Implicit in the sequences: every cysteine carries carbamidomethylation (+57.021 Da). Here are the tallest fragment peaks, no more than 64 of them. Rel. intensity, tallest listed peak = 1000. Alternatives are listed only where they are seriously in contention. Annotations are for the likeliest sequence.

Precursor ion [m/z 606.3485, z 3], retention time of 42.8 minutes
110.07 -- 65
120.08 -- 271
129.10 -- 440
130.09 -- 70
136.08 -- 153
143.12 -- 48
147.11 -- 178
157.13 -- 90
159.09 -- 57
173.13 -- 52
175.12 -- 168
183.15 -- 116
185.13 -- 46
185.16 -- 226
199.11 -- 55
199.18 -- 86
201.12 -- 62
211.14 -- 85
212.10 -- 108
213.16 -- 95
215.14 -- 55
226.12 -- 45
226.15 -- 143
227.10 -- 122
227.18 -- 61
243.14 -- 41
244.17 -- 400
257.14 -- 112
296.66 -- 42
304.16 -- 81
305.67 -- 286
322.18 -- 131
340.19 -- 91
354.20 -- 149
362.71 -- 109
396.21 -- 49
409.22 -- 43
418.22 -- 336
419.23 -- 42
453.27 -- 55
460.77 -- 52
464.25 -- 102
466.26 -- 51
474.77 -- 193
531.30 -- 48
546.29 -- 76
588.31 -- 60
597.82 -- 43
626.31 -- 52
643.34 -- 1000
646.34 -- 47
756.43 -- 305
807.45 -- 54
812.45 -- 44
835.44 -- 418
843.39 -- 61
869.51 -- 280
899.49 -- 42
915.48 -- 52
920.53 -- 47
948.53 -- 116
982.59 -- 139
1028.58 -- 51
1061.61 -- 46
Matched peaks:
  175.12 y1
  304.16 y2
  546.29 y4
  643.34 y5
  322.18 y5²⁺
  756.43 y6
  869.51 y7
  982.59 y8
  257.14 b5²⁺
  305.67 b6²⁺
  354.20 b7²⁺
  835.44 b8
  418.22 b8²⁺
  948.53 b9
  474.77 b9²⁺
  1061.61 b10
  531.30 b10²⁺
  626.31 y5-NH3
  296.66 b6-H2O²⁺
  409.22 b8-H2O²⁺
  807.45 a8
  920.53 a9
  183.15 internal LP-CO
  199.11 internal TP
  199.18 internal IL-CO
  211.14 internal LP
  215.14 internal LE-CO
  226.12 internal PQ
  227.18 internal IL
  243.14 internal LE
  340.19 internal PLE
Proposed peptide: GTRTPPPQILLPLEER [high, 99%]
Modifications: none
Calculated monoisotopic mass: 1816.0207 Da
Precursor mass error: +1.6 ppm
Intensity explained: 58%
Backbone bonds with an ion: 10 of 15
Order taken from the database: G1-P5, L13-E14

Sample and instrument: Recorded for this sample: run type: standard. How were the ions fragmented? By HCD. Source: synthetic peptides.